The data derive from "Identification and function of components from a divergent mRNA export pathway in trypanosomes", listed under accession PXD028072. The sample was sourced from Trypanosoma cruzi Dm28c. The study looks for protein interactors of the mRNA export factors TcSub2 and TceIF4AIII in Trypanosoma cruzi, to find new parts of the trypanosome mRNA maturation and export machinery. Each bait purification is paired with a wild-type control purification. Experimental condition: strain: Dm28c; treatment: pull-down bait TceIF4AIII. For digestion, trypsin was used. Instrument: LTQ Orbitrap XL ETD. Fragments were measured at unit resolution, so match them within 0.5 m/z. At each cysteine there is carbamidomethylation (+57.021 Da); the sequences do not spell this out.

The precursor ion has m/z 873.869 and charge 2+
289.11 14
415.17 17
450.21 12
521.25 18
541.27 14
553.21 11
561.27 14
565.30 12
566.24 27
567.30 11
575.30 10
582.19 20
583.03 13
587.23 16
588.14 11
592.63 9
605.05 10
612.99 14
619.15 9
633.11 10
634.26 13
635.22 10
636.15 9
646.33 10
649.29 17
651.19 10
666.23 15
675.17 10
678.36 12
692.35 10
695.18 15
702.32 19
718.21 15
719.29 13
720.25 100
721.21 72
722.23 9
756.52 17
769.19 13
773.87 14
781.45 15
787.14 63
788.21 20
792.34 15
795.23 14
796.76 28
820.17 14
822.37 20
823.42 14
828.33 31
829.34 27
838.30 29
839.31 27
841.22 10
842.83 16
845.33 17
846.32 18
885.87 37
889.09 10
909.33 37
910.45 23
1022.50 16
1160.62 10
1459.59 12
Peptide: [+27.9949]-ATNGDTHLGGEDFDNR
Confidence: 65%
Alternative assignments: AT[+27.9949]NGDTHLGGEDFDNR [10%]; ATNGDT[+27.9949]HLGGEDFDNR [10%]
Positional isomers that this scan does not fully resolve.
Peak identities for the leading candidate:
* 289.11 = y2
* 649.29 = y5-NH3
* 666.23 = y5
* 773.87 = y14²⁺
* 787.14 = b15²⁺
* 795.23 = y6
* 838.30 = b8
* 909.33 = y8
* 910.45 = y8 iso1
* 1022.50 = y9